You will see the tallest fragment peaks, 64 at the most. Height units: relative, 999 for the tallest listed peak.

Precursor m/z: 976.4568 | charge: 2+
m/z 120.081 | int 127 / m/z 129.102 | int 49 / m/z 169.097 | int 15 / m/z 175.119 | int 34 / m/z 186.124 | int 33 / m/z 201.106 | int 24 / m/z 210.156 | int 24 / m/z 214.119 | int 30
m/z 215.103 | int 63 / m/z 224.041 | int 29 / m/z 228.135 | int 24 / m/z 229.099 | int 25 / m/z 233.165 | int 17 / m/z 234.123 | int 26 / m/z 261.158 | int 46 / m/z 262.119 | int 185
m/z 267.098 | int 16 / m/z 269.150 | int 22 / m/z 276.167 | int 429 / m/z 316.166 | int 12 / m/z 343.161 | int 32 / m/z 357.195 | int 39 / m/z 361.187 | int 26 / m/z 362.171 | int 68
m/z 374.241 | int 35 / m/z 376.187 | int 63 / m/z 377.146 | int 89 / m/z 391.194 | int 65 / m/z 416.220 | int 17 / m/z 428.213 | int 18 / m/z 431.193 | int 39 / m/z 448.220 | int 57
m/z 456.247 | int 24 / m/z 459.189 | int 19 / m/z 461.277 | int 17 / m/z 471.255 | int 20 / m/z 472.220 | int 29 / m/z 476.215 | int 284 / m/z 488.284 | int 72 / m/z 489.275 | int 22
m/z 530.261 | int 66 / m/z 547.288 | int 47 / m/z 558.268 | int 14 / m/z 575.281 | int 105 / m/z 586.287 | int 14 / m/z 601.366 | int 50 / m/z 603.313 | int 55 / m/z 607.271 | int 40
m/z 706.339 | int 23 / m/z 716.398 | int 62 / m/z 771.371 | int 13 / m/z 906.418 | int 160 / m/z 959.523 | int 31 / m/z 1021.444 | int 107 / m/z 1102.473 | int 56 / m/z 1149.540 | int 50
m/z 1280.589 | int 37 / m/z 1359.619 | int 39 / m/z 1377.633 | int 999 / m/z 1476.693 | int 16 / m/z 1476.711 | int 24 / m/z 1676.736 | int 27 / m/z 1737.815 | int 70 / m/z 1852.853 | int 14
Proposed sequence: VDFNVPMKDGE(me)VTDDTR [85%]; none of these [15%]
Molecular formula: C82H130N22O31S; Calculated mass: 1950.8993 Da; Explained intensity: 77%; Bonds covered: 14 of 16; Taxon: Bacillus subtilis; Precursor neutral mass: 1950.899 Da
Marked peaks: 120.081: imm(F) | 175.119: y1 | 186.124: int. NV-CO | 201.106: int. PM-CO | 214.119: int. NV | 215.103: b2 | 229.099: int. PM | 234.123: int. FN-CO | 262.119: int. FN | 276.167: y2 | 357.195: int. PMK | 361.187: int. FNV | 362.171: b3 | 377.146: int. DFN | 391.194: y3 | 448.220: a4 | 459.189: b4-NH3 | 472.220: int. PMKD | 476.215: b4 | 547.288: a5 | 575.281: b5 | 607.271: y5 | 706.339: y6 | 906.418: y8 | 1021.444: y9 | 1149.540: y10 | 1280.589: y11 | 1359.619: y12-H2O | 1377.633: y12 | 1476.693: y13 | 1676.736: b15 | 1737.815: y15 | 1852.853: y16

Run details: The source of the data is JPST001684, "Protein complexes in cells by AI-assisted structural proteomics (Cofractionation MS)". The sample material stems from Bacillus subtilis subsp. subtilis str. 168. Sample conditions: strain: 168. The peptides come from proteins digested with trypsin. Data were collected on Q Exactive.